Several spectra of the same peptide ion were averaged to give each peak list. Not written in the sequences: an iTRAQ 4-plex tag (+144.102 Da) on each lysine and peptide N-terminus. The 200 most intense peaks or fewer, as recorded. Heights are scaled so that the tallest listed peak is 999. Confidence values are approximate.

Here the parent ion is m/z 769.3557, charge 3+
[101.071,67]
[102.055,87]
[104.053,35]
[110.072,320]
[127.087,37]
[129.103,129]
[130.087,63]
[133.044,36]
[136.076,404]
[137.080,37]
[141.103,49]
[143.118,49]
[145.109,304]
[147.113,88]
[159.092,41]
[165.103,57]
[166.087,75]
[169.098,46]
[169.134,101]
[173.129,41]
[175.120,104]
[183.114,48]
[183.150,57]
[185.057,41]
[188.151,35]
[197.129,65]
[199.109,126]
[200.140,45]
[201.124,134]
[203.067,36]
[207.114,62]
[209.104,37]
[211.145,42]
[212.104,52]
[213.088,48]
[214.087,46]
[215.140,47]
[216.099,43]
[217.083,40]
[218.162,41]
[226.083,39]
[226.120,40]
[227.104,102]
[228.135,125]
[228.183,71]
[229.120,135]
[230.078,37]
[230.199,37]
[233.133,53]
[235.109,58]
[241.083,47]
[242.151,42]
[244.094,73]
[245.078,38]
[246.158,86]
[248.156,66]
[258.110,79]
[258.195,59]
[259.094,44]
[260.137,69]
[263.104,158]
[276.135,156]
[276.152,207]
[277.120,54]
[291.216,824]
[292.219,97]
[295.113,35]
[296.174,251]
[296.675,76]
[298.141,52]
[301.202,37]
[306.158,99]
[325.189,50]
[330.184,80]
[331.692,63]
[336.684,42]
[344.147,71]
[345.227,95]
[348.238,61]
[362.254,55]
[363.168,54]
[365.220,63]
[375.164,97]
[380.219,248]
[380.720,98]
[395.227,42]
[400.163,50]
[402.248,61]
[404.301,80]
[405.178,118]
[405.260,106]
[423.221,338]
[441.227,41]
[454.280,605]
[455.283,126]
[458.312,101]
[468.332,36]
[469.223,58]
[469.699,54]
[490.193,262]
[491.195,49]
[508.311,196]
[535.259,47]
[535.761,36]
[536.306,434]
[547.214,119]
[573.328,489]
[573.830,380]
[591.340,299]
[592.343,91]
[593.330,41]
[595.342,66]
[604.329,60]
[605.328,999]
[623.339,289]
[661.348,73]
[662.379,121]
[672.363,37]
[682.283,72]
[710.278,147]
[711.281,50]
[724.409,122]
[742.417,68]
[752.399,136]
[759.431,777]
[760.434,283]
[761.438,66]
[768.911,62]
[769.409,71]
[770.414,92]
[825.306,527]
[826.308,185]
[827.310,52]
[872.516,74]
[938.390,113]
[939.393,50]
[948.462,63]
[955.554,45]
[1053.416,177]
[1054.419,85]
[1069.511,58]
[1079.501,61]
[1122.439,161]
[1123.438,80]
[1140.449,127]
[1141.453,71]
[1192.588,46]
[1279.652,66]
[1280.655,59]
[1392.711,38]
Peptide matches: {"DDDGYDLDSFM(+15.99)IPAHYK": "99%"}
Elemental formula: C97[13C]6H148N22[15N]2O34S
Matched intensity: 52%
Peak assignments:
104.053,imm. M
110.072,imm. H
136.076,imm. Y
137.080,imm. Y M+1
141.103,int. PA-CO
145.109,intact tag
169.098,int. PA
183.150,int. IP-CO
185.057,int. DS-H2O
201.124,int. DL-CO
203.067,int. DS
207.114,int. SF-CO
209.104,int. AH
211.145,int. IP
229.120,int. DL
235.109,int. SF
260.137,b1
291.216,y1
292.219,y1 M+1
295.113,int. FM(+15.99)
296.174,y3^2
296.675,y3^2 M+1
306.158,int. PAH
331.692,y4^2
344.147,int. DLD
375.164,b2
380.219,y5^2
380.720,y5^2 M+1
454.280,y2
455.283,y2 M+1
469.223,int. PAHY
490.193,b3
491.195,b3 M+1
547.214,b4
573.328,y3-H2O
591.340,y3
592.343,y3 M+1
662.379,y4
682.283,a5
710.278,b5
711.281,b5 M+1
759.431,y5
760.434,y5 M+1
761.438,y5 M+2
825.306,b6
826.308,b6 M+1
827.310,b6 M+2
872.516,y6
938.390,b7
939.393,b7 M+1
955.554,y7-CH4SO
1053.416,b8
1054.419,b8 M+1
1122.439,b9-H2O
1123.438,b9-H2O M+1
1140.449,b9
1141.453,b9 M+1

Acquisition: The sample analysed here came from Plasmodium falciparum. Fragmentation by HCD.